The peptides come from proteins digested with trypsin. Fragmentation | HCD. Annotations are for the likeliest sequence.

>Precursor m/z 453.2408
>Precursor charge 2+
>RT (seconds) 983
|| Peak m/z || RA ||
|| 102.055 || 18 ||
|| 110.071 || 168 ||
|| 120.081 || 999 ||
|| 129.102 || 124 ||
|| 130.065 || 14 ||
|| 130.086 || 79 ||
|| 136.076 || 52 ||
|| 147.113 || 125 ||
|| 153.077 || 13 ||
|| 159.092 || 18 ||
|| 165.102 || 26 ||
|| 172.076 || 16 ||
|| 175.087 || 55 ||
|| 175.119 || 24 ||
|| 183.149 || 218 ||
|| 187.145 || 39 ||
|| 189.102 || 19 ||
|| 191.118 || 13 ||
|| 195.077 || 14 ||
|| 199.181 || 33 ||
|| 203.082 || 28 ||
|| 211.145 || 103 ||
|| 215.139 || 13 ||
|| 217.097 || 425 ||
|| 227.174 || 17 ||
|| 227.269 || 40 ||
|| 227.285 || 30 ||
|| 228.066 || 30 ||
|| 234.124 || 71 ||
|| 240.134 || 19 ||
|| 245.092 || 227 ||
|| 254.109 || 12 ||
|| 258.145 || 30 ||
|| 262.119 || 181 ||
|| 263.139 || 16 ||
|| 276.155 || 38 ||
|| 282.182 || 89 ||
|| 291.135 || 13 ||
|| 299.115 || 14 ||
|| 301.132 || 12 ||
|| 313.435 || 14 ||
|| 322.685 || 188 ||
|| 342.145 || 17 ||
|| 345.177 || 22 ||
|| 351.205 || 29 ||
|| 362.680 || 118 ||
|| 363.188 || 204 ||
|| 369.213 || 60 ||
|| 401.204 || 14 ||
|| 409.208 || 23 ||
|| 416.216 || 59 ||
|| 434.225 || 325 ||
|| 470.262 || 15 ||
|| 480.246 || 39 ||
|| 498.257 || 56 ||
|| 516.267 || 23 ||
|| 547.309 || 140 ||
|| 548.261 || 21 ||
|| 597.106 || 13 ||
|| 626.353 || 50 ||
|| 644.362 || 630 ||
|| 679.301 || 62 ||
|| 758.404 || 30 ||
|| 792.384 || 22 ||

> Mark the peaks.
147.11 is y1; 276.16 is y2; 363.19 is y3; 434.23 is y4; 547.31 is y5; 644.36 is y6; 322.69 is y6++; 758.40 is y7; 262.12 is b2; 129.10 is y1-H2O; 130.09 is y1-NH3; 258.15 is y2-H2O; 345.18 is y3-H2O; 416.22 is y4-H2O; 626.35 is y6-H2O; 245.09 is b2-NH3; 342.15 is b3-NH3; 234.12 is a2; 183.15 is internal-PI-CO; 211.15 is internal-PI; 282.18 is internal-PIA; 369.21 is internal-PIAS; 401.20 is internal-IASE; 498.26 is internal-PIASE; 102.06 is imm E; 120.08 is imm F

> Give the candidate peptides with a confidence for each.
* FNPIASEK 0.99

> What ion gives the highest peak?
The peak at m/z 120.081 comes from imm F, that is, the immonium ion of phenylalanine.

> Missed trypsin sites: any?
No.

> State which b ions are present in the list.
b2.

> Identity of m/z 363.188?
Identity of m/z 363.188: y3 - the last 3 residues (SEK), charge 1+.